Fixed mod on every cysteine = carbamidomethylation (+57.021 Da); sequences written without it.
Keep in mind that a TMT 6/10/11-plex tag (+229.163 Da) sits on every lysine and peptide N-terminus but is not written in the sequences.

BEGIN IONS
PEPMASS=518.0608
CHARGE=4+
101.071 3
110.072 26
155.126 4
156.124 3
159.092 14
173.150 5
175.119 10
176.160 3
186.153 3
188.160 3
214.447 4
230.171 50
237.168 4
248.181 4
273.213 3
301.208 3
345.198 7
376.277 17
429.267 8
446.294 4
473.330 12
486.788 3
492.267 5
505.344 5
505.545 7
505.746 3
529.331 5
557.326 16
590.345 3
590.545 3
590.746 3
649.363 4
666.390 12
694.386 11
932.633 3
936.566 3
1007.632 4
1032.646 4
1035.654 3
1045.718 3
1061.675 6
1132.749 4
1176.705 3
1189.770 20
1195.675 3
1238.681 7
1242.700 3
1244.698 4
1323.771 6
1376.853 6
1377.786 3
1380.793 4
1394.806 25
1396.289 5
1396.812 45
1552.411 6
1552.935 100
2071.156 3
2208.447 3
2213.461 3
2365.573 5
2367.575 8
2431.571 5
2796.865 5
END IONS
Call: AQQHWGSGVGVKK
Probability: 99%
Lower-ranked matches: none found
Formula: C85[13C]12H156N23[15N]3O23
Error: -0.5 ppm
Explained intensity: 35%
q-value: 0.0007
Source protein: DNA polymerase delta subunit 2 (POLD2, P49005)
Residues: 69-81
Species: Homo sapiens
Order taken from the database: G8-K12
Labelled peaks: 101.071 is Q immonium; 110.072 is H immonium; 159.092 is W immonium; 230.171 is intact tag; 273.213 is a1; 301.208 is b1; 376.277 is y1; 429.267 is b2; 529.331 is a3; 557.326 is b3; 590.345 is y12+++; 666.390 is a4; 694.386 is b4; 1045.718 is y6; 1132.749 is y7; 1189.770 is y8

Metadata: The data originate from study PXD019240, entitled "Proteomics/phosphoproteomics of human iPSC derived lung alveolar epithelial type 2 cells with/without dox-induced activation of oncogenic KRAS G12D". Source organism: Homo sapiens. Conditions of this sample: strain: iPSC line with NKX2-1 GFP and SFTPC tdTomato reporters; material: iPSC-derived alveolar epithelial type 2 cells; genotype: doxycycline-inducible KRAS G12D in AAVS1; extract: whole proteome; tmt mix: doxycycline vs vehicle. Proteins were subjected to digestion with trypsin. Note that the instrument was Q Exactive HF-X. Note that fragments of known charge are reported as if singly charged.